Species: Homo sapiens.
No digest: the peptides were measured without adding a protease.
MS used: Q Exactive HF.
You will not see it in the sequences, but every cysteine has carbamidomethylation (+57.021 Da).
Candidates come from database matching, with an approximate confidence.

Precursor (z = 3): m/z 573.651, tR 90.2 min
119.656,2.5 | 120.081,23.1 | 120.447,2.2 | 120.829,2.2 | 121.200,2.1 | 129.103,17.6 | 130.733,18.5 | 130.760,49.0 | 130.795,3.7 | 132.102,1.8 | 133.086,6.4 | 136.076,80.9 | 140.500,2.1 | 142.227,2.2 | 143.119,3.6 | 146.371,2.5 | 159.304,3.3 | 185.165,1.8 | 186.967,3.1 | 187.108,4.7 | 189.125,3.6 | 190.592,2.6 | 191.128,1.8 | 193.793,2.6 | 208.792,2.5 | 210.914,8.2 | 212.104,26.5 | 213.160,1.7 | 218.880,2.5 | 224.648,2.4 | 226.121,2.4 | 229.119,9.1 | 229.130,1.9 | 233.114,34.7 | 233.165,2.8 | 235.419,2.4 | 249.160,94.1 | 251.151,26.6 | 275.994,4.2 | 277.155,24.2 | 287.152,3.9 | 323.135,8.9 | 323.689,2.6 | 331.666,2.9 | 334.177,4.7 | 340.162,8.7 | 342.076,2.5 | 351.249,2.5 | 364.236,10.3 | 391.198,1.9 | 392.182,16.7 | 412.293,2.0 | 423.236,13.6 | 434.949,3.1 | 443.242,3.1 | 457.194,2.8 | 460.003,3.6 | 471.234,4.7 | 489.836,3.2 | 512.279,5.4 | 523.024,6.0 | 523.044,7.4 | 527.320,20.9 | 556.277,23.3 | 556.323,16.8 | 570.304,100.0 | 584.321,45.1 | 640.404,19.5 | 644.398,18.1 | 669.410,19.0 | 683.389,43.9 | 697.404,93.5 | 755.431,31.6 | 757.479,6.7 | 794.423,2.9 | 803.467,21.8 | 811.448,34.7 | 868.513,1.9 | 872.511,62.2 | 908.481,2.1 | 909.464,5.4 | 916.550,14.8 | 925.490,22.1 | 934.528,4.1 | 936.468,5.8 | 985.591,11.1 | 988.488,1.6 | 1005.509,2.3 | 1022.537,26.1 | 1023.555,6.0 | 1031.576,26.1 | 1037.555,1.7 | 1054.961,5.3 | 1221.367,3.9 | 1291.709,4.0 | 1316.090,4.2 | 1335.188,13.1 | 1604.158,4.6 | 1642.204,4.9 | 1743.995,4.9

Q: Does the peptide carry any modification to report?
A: No, nothing to report.

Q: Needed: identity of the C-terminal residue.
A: It is phenylalanine (F).

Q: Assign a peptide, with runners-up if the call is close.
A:
- LHLGYLPNQLFRTF: 0.99

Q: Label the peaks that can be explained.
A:
  120.081 immonium F
  136.076 immonium Y
  251.151 b(2)
  334.177 internal-LGY
  340.162 internal-PNQ
  364.236 b(3)
  423.236 y(3)
  471.234 internal-HLGY
  556.323 a(5)
  570.304 y(4)
  584.321 b(5)
  669.410 a(6)
  683.389 y(5)
  697.404 b(6)
  794.423 y(6)-NH3
  811.448 y(6)
  925.490 y(7)
  1005.509 y(8)-NH3
  1022.537 y(8)